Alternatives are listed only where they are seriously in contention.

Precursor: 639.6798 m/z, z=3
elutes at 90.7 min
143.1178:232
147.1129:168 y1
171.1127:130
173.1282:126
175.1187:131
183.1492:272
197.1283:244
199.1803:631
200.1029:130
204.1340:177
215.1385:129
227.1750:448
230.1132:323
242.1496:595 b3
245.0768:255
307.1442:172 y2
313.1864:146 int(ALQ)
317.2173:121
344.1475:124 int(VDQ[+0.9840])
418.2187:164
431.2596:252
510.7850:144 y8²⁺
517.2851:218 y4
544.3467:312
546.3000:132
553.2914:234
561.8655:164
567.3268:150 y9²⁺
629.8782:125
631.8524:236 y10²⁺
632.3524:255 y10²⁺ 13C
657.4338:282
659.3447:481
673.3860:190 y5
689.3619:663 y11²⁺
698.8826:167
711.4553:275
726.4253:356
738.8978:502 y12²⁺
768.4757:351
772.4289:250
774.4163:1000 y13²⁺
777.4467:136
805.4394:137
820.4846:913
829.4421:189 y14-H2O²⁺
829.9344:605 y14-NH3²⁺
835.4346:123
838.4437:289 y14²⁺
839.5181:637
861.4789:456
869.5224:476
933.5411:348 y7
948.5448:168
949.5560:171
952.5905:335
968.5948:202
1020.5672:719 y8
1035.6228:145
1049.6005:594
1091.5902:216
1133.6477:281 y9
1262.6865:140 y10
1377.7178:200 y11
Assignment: GALQAVDQ[+0.9840]LSLFRPLC[+57.0215]K - 99%
Molecular formula: C85H141N23O25S
Monoisotopic mass: 1916.0190 Da
Precursor mass error: -0.7 ppm
Intensity explained: 39%
Protein: 2-hydroxyacyl-CoA lyase 2 (ILVBL, A1L0T0)
Species: Homo sapiens

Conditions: The sample was taken from Homo sapiens. Sample details: strain: NB4; material: cells; medium: RPMI-1640; method: label-free nanoLC-MS/MS, Q Exactive, Top10 HCD. For digestion, trypsin was used. How were the ions fragmented? By HCD.